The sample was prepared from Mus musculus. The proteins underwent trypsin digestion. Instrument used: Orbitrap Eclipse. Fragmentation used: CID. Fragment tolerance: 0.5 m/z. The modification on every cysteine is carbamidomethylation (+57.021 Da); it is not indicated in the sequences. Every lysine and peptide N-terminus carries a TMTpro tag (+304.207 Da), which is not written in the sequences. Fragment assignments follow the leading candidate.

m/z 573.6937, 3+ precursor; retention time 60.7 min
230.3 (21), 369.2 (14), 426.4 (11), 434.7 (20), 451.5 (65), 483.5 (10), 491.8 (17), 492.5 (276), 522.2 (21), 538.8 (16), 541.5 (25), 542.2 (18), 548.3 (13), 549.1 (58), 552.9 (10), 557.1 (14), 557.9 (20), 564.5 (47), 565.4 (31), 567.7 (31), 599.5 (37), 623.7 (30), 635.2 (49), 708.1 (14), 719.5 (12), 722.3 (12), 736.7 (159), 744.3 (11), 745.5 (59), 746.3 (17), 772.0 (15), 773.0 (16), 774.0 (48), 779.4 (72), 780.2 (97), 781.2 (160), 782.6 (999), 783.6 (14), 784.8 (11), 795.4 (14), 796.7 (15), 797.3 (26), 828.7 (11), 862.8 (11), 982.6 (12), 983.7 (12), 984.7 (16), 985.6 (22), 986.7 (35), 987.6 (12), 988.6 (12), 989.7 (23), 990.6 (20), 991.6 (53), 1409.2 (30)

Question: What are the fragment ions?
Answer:
mz,ion
451.5,y1+ +K
623.7,y3+ +TA
736.7,y4+ +L
549.1,b4++
599.5,b5++ +T
635.2,b6++ +A

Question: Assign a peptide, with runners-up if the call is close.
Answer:
1. KMDLTAK, very high

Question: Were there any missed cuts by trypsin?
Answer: 1, located after K1.

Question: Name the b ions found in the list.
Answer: b4, b5 and b6.

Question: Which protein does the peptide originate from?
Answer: Malate dehydrogenase, cytoplasmic (Mdh1, P14152), residues 312 to 318.

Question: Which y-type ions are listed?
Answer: y1, y3 and y4.